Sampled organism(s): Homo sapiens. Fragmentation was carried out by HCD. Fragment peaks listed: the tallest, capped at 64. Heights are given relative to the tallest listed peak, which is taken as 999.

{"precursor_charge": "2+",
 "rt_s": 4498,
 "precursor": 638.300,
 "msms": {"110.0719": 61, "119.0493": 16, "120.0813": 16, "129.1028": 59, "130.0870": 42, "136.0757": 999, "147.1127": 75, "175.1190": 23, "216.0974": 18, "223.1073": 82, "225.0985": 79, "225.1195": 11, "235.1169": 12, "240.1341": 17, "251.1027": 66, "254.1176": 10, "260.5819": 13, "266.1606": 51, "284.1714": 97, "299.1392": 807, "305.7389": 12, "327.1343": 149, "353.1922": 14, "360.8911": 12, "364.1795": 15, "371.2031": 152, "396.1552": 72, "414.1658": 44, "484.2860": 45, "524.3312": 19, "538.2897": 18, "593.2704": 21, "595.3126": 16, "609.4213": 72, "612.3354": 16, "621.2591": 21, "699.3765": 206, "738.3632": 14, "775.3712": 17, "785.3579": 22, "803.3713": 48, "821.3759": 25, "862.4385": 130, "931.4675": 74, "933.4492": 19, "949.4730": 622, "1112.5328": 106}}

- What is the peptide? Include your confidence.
  YYSYSQISHK (very likely)

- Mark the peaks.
  110.07 [immonium H], 129.10 [y1-H2O], 130.09 [y1-NH3], 136.08 [immonium Y], 147.11 [y1], 216.10 [SQ internal], 223.11 [YS-CO internal], 225.10 [SH internal], 251.10 [YS internal], 266.16 [y2-H2O], 284.17 [y2], 299.14 [a2], 327.13 [b2], 353.19 [y3-H2O], 371.20 [y3], 396.16 [b3-H2O], 414.17 [b3], 484.29 [y4], 595.31 [y5-NH3], 699.38 [y6], 862.44 [y7], 931.47 [y8-H2O], 949.47 [y8], 1112.53 [y9]

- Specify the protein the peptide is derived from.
  Tuftelin-interacting protein 11 (TFIP11, Q9UBB9), residues 279 to 288.

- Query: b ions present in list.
  b2 and b3.

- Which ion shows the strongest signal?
  m/z: 136.0757 | Ion: immonium Y | Description: the immonium ion of tyrosine

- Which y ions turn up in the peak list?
  y1, y2, y3, y4, y6, y7, y8 and y9.